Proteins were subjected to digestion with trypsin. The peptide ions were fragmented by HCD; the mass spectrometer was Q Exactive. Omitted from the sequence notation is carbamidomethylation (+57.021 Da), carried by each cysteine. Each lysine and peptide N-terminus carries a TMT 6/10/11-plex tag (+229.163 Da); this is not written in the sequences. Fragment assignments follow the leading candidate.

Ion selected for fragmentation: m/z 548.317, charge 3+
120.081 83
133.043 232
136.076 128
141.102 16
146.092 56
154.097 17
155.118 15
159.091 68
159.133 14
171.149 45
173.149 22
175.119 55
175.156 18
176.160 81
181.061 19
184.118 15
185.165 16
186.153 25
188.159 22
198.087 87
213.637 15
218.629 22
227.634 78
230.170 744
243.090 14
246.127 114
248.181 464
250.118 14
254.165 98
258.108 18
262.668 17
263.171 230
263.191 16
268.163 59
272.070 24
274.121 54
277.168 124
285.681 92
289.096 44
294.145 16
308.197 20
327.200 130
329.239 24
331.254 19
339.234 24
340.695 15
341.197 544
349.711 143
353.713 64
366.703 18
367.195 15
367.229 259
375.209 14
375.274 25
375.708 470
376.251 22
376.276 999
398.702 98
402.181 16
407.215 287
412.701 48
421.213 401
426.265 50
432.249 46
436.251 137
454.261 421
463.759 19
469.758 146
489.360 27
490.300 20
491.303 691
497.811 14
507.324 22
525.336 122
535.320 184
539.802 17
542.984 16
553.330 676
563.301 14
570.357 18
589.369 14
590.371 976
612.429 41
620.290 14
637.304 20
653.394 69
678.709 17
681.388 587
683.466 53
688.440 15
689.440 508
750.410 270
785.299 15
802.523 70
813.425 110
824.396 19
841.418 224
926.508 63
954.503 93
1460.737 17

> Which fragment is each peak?
376.276 = y1, 491.303 = y2, 590.371 = y3, 689.440 = y4, 802.523 = y5, 367.229 = b1, 184.118 = b1²⁺, 454.261 = b2, 227.634 = b2²⁺, 553.330 = b3, 277.168 = b3²⁺, 681.388 = b4, 341.197 = b4²⁺, 841.418 = b5, 421.213 = b5²⁺, 954.503 = b6, 436.251 = b2-H2O, 218.629 = b2-H2O²⁺, 535.320 = b3-H2O, 268.163 = b3-H2O²⁺, 824.396 = b5-NH3, 412.701 = b5-NH3²⁺, 339.234 = a1, 426.265 = a2, 525.336 = a3, 653.394 = a4, 813.425 = a5, 926.508 = a6, 246.127 = internal-CL-CO, 274.121 = internal-CL, 289.096 = internal-QC, 402.181 = internal-QCL, 133.043 = immonium C(cam), 230.170 = intact tag

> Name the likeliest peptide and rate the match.
HSVQCLVVDK, 0.99

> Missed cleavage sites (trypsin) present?
Zero.

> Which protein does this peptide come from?
Rab proteins geranylgeranyltransferase component A 1 (CHM, P24386), residues 402 to 411.